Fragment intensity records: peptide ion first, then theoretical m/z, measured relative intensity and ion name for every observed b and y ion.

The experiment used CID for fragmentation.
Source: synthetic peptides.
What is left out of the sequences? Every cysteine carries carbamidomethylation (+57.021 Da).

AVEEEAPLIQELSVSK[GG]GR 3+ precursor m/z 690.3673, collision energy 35
- 1209.600, 20 "b11+"
- 1117.596, 30 "y9+"
- 989.537, 10 "y8+"
- 952.499, 40 "b9+"
- 949.995, 490 "y16++"
- 919.481, 10 "b16++"
- 885.473, 340 "y15++"
- 860.495, 30 "y7+"
- 839.415, 20 "b8+"
- 820.952, 330 "y14++"
- 756.431, 910 "y13++"
- 747.411, 100 "y6+"
- 720.912, 1000 "y12++"
- 672.386, 40 "y11++"
- 660.379, 60 "y5+"
- 629.278, 180 "b6+"
- 615.844, 80 "y10++"
- 561.310, 150 "y4+"
- 559.302, 100 "y9++"
- 558.241, 120 "b5+"
- 474.278, 50 "y3+"
- 430.751, 20 "y7++"
- 429.198, 60 "b4+"
- 374.209, 10 "y6++"
- 330.693, 20 "y5++"
- 300.155, 40 "b3+"
- 232.140, 20 "y2+"

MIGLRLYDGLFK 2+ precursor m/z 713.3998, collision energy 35
- 1279.687, 330 "b11+"
- 1181.668, 70 "y10+"
- 1132.618, 490 "b10+"
- 1019.534, 110 "b9+"
- 1011.562, 20 "y8+"
- 962.513, 1000 "b8+"
- 855.461, 40 "y7+"
- 847.486, 70 "b7+"
- 742.377, 30 "y6+"
- 684.423, 50 "b6+"
- 647.880, 40 "y11++"
- 640.347, 30 "b11++"
- 591.338, 100 "y10++"
- 579.314, 50 "y5+"
- 571.338, 50 "b5+"
- 566.813, 20 "b10++"
- 562.827, 30 "y9++"
- 510.271, 20 "b9++"
- 464.287, 570 "y4+"
- 415.237, 10 "b4+"
- 302.153, 10 "b3+"
- 294.181, 170 "y2+"
- 245.132, 20 "b2+"

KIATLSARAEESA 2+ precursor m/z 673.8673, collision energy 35
- 1218.632, 430 "y12+"
- 1170.648, 70 "b11+"
- 1105.548, 1000 "y11+"
- 1041.605, 130 "b10+"
- 1034.511, 400 "y10+"
- 933.464, 290 "y9+"
- 912.562, 70 "b9+"
- 841.525, 70 "b8+"
- 820.380, 690 "y8+"
- 733.348, 190 "y7+"
- 685.424, 30 "b7+"
- 662.310, 80 "y6+"
- 629.344, 640 "b12++"
- 614.387, 110 "b6+"
- 609.820, 60 "y12++"
- 585.828, 540 "b11++"
- 553.278, 10 "y11++"
- 527.355, 250 "b5+"
- 521.306, 150 "b10++"
- 506.209, 30 "y5+"
- 467.235, 30 "y9++"
- 456.785, 40 "b9++"
- 435.172, 10 "y4+"
- 414.271, 50 "b4+"
- 410.693, 30 "y8++"
- 343.216, 30 "b7++"
- 313.223, 50 "b3+"
- 306.130, 10 "y3+"
- 242.186, 60 "b2+"

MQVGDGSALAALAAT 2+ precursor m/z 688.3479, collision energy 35
- 1185.593, 600 "b13+"
- 1116.589, 100 "y13+"
- 1114.556, 1000 "b12+"
- 1017.521, 500 "y12+"
- 1001.472, 1000 "b11+"
- 930.435, 900 "b10+"
- 859.398, 700 "b9+"
- 845.473, 100 "y10+"
- 788.451, 100 "y9+"
- 746.314, 300 "b8+"
- 701.419, 100 "y8+"
- 630.382, 600 "y7+"
- 588.245, 200 "b6+"
- 531.223, 300 "b5+"
- 517.298, 500 "y6+"
- 446.261, 400 "y5+"
- 375.224, 400 "y4+"
- 359.175, 500 "b3+"
- 262.140, 100 "y3+"
- 260.106, 400 "b2+"

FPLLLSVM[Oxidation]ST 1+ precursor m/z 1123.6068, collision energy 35
- 1004.549, 1000 "b9+"
- 976.538, 170 "y9+"
- 917.516, 690 "b8+"
- 879.486, 20 "y8+"
- 770.481, 520 "b7+"
- 766.401, 160 "y7+"
- 671.413, 190 "b6+"
- 653.317, 350 "y6+"
- 584.381, 470 "b5+"
- 540.233, 200 "y5+"
- 471.297, 90 "b4+"
- 453.201, 40 "y4+"
- 358.213, 40 "b3+"
- 354.133, 30 "y3+"

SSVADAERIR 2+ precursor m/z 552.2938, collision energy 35
- 929.469, 220 "b9+"
- 830.448, 50 "y7+"
- 816.385, 170 "b8+"
- 759.411, 100 "y6+"
- 660.284, 50 "b7+"
- 644.384, 160 "y5+"
- 573.347, 30 "y4+"
- 531.241, 160 "b6+"
- 508.778, 100 "y9++"
- 465.262, 100 "y8++"
- 460.204, 70 "b5+"
- 444.304, 270 "y3+"
- 415.728, 110 "y7++"
- 408.696, 20 "b8++"
- 380.209, 90 "y6++"
- 345.177, 30 "b4+"
- 322.696, 1000 "y5++"
- 288.203, 110 "y2+"
- 274.140, 50 "b3+"
- 175.071, 130 "b2+"

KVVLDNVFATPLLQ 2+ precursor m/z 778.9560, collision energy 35
- 1410.836, 310 "b13+"
- 1329.741, 20 "y12+"
- 1297.751, 210 "b12+"
- 1230.673, 40 "y11+"
- 1184.667, 10 "b11+"
- 1117.589, 20 "y10+"
- 1087.615, 1000 "b10+"
- 1002.562, 40 "y9+"
- 986.567, 390 "b9+"
- 915.530, 210 "b8+"
- 888.519, 30 "y8+"
- 789.451, 130 "y7+"
- 768.461, 200 "b7+"
- 705.921, 670 "b13++"
- 669.393, 40 "b6+"
- 649.379, 260 "b12++"
- 642.382, 140 "y6+"
- 592.837, 30 "b11++"
- 571.345, 320 "y5+"
- 555.350, 60 "b5+"
- 470.297, 690 "y4+"
- 440.323, 30 "b4+"
- 373.245, 10 "y3+"
- 327.239, 20 "b3+"
- 260.160, 90 "y2+"

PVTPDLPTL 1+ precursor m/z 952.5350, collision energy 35
- 821.440, 190 "b8+"
- 756.414, 480 "y7+"
- 720.393, 50 "b7+"
- 655.366, 880 "y6+"
- 623.340, 1000 "b6+"
- 510.256, 150 "b5+"
- 443.286, 100 "y4+"
- 395.229, 20 "b4+"
- 330.202, 190 "y3+"
- 298.176, 60 "b3+"

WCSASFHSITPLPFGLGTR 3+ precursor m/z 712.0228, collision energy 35
- 1387.646, 70 "b12+"
- 1258.715, 40 "y12+"
- 1177.510, 180 "b10+"
- 1171.683, 30 "y11+"
- 1076.462, 70 "b9+"
- 1058.599, 230 "y10+"
- 980.475, 10 "b18++"
- 974.491, 160 "y18++"
- 963.378, 20 "b8+"
- 957.552, 630 "y9+"
- 929.951, 30 "b17++"
- 901.440, 20 "b16++"
- 894.476, 1000 "y17++"
- 876.346, 30 "b7+"
- 860.499, 40 "y8+"
- 850.960, 100 "y16++"
- 844.898, 20 "b15++"
- 816.387, 30 "b14++"
- 815.441, 70 "y15++"
- 771.925, 20 "y14++"
- 747.415, 970 "y7+"
- 698.391, 70 "y13++"
- 694.327, 490 "b12++"
- 650.362, 90 "y6+"
- 637.785, 60 "b11++"
- 629.861, 20 "y12++"
- 592.218, 10 "b5+"
- 589.258, 180 "b10++"
- 538.735, 70 "b9++"
- 529.803, 290 "y10++"
- 503.294, 120 "y5+"
- 482.193, 40 "b8++"
- 479.279, 290 "y9++"
- 446.272, 30 "y4+"
- 438.677, 40 "b7++"
- 434.149, 20 "b3+"
- 430.753, 20 "y8++"
- 374.211, 390 "y7++"
- 347.117, 140 "b2+"
- 333.188, 30 "y3+"

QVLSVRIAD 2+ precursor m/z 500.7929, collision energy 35
- 867.541, 177 "b8+"
- 796.504, 118 "b7+"
- 773.452, 706 "y7+"
- 683.420, 412 "b6+"
- 660.367, 529 "y6+"
- 573.336, 471 "y5+"
- 474.267, 1000 "y4+"
- 434.274, 941 "b8++"
- 428.250, 177 "b4+"
- 398.756, 118 "b7++"
- 387.229, 471 "y7++"
- 342.214, 118 "b6++"
- 341.218, 177 "b3+"
- 330.687, 118 "y6++"
- 318.166, 118 "y3+"
- 228.134, 235 "b2+"
- 205.082, 118 "y2+"

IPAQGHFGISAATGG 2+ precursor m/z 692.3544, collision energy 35
- 1173.565, 70 "y13+"
- 1150.600, 350 "b12+"
- 1102.528, 20 "y12+"
- 1079.563, 240 "b11+"
- 1008.526, 170 "b10+"
- 974.469, 120 "y11+"
- 921.494, 600 "b9+"
- 917.448, 80 "y10+"
- 808.410, 240 "b8+"
- 780.389, 190 "y9+"
- 751.389, 110 "b7+"
- 654.838, 460 "b14++"
- 635.812, 430 "y14++"
- 633.320, 100 "y8+"
- 626.328, 1000 "b13++"
- 604.320, 290 "b6+"
- 587.286, 40 "y13++"
- 576.299, 640 "y7+"
- 551.767, 70 "y12++"
- 540.285, 200 "b11++"
- 504.767, 60 "b10++"
- 487.738, 40 "y11++"
- 467.261, 30 "b5+"
- 463.215, 140 "y6+"
- 461.251, 80 "b9++"
- 459.227, 10 "y10++"
- 410.240, 30 "b4+"
- 404.709, 40 "b8++"
- 376.183, 40 "y5+"
- 305.146, 50 "y4+"
- 282.181, 20 "b3+"
- 234.108, 80 "y3+"

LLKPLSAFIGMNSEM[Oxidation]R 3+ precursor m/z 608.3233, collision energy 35
- 1171.691, 23 "b11+"
- 1040.650, 102 "b10+"
- 983.629, 250 "b9+"
- 953.418, 102 "y8+"
- 870.545, 591 "b8+"
- 855.439, 148 "y15++"
- 840.334, 1000 "y7+"
- 824.925, 193 "b15++"
- 798.897, 159 "y14++"
- 783.312, 341 "y6+"
- 751.408, 114 "b14++"
- 734.850, 159 "y13++"
- 723.476, 148 "b7+"
- 686.886, 114 "b13++"
- 652.272, 568 "y5+"
- 643.370, 273 "b12++"
- 629.781, 261 "y11++"
- 586.349, 193 "b11++"
- 565.407, 91 "b5+"
- 550.747, 102 "y9++"
- 538.229, 341 "y4+"
- 520.829, 216 "b10++"
- 492.318, 409 "b9++"
- 477.213, 341 "y8++"
- 452.323, 57 "b4+"
- 451.197, 193 "y3+"
- 435.776, 261 "b8++"
- 420.671, 341 "y7++"
- 392.160, 125 "y6++"
- 362.242, 23 "b7++"
- 355.270, 148 "b3+"
- 326.723, 57 "b6++"
- 322.154, 102 "y2+"
- 227.175, 34 "b2+"
- 175.119, 11 "y1+"